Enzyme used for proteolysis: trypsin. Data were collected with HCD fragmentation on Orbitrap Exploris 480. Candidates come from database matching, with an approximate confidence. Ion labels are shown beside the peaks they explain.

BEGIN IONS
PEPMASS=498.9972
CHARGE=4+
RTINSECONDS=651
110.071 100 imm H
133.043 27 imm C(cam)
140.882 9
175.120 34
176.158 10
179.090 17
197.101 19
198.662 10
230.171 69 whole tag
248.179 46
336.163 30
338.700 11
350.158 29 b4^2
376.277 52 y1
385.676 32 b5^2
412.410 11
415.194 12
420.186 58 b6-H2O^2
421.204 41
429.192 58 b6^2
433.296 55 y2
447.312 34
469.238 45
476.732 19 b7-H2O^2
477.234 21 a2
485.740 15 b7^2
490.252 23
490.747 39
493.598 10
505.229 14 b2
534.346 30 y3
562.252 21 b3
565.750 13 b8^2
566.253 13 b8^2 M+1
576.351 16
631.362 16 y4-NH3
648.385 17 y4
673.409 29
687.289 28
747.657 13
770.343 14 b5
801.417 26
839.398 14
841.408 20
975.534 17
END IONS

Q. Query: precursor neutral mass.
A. 1991.960 Da, calculated as (m/z − 1.00728) × 4.

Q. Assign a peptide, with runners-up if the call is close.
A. {"(tmt)-C(cam)N(deam)GHASLC(cam)NTNTGK(tmt)": "confident, 99%"}